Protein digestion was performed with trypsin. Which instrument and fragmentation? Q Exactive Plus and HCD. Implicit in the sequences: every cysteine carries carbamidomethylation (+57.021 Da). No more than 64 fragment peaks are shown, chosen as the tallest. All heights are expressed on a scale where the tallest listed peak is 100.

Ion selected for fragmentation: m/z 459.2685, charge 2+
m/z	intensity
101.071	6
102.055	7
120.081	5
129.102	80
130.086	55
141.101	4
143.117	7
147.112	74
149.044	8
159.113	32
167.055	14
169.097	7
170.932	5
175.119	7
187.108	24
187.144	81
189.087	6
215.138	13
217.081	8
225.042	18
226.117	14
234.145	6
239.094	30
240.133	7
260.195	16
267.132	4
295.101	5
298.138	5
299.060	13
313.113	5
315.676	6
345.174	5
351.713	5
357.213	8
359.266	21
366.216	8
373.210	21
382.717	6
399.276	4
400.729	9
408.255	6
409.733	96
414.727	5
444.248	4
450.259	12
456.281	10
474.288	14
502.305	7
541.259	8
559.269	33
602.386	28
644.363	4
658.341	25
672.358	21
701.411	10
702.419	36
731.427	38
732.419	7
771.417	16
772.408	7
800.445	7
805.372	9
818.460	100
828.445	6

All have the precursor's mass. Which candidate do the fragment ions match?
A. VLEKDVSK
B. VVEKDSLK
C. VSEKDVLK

(C)
Compare the matched b and y ions: 5 for A, 7 for B and 14 for C.

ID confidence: 99%
Labelled peaks: y1 147.112; y2 260.195; y3 359.266; y4 474.288; y5 602.386; y6 731.427; y6(2+) 366.216; y7 818.460; y7(2+) 409.733; b2 187.108; b4 444.248; b5 559.269; b6 658.341; b7 771.417; y1-18 129.102; y1-17 130.086; y4-18 456.281; y6-18(2+) 357.213; y7-18 800.445; y7-18(2+) 400.729; b2-18 169.097; b3-18 298.138; b5-18 541.259; a2 159.113; prec-18(2+) 450.259; internal-SE-28 189.087; internal-SE 217.081; internal-SEK 345.174; E immonium 102.055